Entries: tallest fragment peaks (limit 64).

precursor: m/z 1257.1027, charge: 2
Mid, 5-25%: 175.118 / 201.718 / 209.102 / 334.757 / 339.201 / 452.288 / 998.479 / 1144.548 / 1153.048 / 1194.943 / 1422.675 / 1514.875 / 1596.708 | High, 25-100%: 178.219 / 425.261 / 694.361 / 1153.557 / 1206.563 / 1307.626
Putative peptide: AHPLQLEQSSDPSNSIDGPDHLR (0.90)
PTMs: none
Chemical formula: C105H165N33O39
Precursor mass error: -1.4 ppm
Bond coverage: 7 of 22
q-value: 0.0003
Protein: Trafficking protein particle complex subunit 8 (TRAPPC8, Q9Y2L5)
Location: 297-319
Species: Homo sapiens
Fragment ions:
| m/z | ion |
|---|---|
| 694.361 | y6 |
| 1307.626 | y12 |
| 1153.557 | y21(2+) M+1 |
| 1206.563 | b11 |
| 425.261 | y3 |
| 209.102 | b2 |
| 1153.048 | y21(2+) |
| 1144.548 | y21-NH3(2+) |
| 1596.708 | y15 |
| 339.201 | int(PLQ) |
| 452.288 | int(PLQL) |
| 1422.675 | y13 |
| 175.118 | y1 |

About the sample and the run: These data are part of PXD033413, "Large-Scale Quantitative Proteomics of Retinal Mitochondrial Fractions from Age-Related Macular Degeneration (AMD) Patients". The sample was prepared from Homo sapiens. Sample details: material: retinal pigment epithelium, organelle-enriched fraction; clinical group: no AMD (Minnesota Grading System stage 1). Digestion protease: trypsin. The experiment used Orbitrap Fusion Lumos as its mass spectrometer.